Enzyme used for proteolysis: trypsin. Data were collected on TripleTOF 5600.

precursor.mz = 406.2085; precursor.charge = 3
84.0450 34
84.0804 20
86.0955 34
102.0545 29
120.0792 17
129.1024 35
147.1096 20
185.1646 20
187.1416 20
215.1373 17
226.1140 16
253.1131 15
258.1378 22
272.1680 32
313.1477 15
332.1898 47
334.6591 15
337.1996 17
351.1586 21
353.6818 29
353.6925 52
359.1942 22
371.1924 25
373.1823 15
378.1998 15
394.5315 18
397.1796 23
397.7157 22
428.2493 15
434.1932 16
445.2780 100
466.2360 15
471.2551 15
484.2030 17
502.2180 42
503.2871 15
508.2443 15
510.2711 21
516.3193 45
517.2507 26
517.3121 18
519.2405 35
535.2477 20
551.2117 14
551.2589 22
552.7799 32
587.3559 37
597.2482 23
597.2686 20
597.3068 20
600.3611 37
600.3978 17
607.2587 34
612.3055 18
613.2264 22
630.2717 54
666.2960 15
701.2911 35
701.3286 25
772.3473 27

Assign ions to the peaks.
y3 at 332.1898, y4 at 445.2780, y5 at 516.3193, y6 at 587.3559, b4 at 502.2180, b5 at 630.2717, b6^2 at 351.1586, b7 at 772.3473, y1-18 at 129.1024, y4-17 at 428.2493, b4-18 at 484.2030, immonium E-18 at 84.0450, immonium K-17 at 84.0804, immonium L/I at 86.0955, immonium E at 102.0545

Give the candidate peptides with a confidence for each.
KDEEQAALGQK [secure, 99%]

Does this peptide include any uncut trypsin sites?
Yes: after K1 (1 in all).